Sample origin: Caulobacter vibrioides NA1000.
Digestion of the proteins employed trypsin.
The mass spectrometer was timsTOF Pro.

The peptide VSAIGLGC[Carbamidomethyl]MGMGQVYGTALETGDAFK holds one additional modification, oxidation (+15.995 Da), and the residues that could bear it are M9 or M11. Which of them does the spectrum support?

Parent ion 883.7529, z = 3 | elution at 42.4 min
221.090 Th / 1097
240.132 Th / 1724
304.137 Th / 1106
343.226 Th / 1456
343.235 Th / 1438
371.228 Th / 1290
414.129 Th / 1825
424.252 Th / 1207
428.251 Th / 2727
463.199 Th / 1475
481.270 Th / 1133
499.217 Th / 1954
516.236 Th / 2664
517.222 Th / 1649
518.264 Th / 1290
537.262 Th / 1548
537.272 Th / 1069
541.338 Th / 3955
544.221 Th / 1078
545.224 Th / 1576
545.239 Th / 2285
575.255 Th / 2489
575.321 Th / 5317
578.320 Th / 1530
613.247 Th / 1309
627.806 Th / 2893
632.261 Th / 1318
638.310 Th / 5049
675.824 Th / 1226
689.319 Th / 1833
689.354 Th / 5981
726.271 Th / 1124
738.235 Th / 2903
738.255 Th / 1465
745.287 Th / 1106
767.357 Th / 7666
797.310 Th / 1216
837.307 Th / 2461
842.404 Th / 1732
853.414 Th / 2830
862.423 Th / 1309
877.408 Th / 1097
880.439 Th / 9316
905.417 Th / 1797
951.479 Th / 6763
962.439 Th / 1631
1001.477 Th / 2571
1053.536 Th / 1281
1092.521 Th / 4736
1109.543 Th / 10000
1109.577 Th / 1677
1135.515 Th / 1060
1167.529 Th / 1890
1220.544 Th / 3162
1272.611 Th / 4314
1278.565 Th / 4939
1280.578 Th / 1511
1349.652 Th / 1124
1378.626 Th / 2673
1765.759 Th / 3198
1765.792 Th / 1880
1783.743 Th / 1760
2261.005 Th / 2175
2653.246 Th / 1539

A modification at M9 accounts for b9 at 905.417 and b10 at 962.439, whereas one at M11 does not. The modification sits at M9, so the peptide is VSAIGLGC[Carbamidomethyl]M[Oxidation]GMGQVYGTALETGDAFK.

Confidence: 95%
Ion assignments:
internal YG	221.090
b3-H2O	240.132
a4	343.235
b4	371.228
b5	428.251
y5	537.262
b6	541.338
y12-H2O++	627.806
y6	638.310
y7	767.357
y8-H2O	862.423
y8	880.439
b9	905.417
y9	951.479
b10	962.439
y11-NH3	1092.521
y11	1109.543
y12	1272.611
b13	1278.565
y22-H2O	2261.005